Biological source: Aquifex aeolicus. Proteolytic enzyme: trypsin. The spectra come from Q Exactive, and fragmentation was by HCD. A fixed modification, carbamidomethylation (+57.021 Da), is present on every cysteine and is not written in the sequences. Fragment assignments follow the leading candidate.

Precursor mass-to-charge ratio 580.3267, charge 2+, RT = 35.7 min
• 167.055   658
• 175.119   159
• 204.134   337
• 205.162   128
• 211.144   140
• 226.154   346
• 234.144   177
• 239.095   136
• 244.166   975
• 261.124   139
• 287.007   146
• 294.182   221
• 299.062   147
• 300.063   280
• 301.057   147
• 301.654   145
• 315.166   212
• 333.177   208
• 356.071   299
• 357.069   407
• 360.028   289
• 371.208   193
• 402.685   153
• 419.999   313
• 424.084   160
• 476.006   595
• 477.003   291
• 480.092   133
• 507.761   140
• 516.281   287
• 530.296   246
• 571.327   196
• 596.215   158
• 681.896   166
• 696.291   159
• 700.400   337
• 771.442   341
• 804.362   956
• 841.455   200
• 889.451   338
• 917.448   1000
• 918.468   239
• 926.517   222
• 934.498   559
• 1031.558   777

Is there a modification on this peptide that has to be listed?
No modification to report.

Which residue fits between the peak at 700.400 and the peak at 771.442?
The residue mass of alanine (A) is 71.037, which matches the gap of 71.042.

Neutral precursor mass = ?
1158.639 Da; that is (m/z − 1.00728) times 2.

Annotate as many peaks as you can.
226.154	b2
234.144	y2
371.208	b3-H2O
507.761	y11-NH3(2+)
516.281	y11(2+)
530.296	y6
571.327	p-H2O(2+)
700.400	y8
771.442	y9
926.517	b10
934.498	y10
1031.558	y11

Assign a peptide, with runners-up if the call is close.
KPYAGLGPAASK (very strong, 99%)

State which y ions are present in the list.
y2, y6, y8, y9, y10 and y11.

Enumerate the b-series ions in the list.
b2 and b10.

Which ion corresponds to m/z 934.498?
The peak at m/z 934.498 belongs to y10, i.e. the last 10 residues (YAGLGPAASK), charge 1+.